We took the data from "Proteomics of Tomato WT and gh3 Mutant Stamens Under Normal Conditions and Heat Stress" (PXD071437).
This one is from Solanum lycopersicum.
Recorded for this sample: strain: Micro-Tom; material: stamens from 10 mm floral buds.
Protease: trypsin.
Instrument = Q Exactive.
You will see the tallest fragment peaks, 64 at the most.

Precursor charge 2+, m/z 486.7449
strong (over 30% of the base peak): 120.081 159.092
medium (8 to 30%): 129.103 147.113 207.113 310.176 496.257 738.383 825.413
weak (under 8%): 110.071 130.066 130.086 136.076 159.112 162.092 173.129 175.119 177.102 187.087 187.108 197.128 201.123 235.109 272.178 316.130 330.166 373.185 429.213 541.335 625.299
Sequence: FSIEWYK, probability 0.99
Modifications: none | Elemental formula: C49H65N9O12 | Monoisotopic mass: 971.4753 Da | Cleavages seen: 6 of 6 | Source protein: Phosphoenolpyruvate carboxylase (ppc2, A0A3Q7HGM6) | Residues: 576-582 | Species: Solanum lycopersicum | Peptide ends: one end was not made by the enzyme | Residues the ladder does not order: none
Ion assignments:
  147.113 y1+
  310.176 y2+
  496.257 y3+
  625.299 y4+
  738.383 y5+
  825.413 y6+
  235.109 b2+
  129.103 y1-H2O+
  130.086 y1-NH3+
  207.113 a2+
  173.129 SI-CO internal
  201.123 SI internal
  316.130 EW internal
  330.166 SIE internal
  429.213 IEW internal
  120.081 imm(F)
  136.076 imm(Y)
  159.092 imm(W)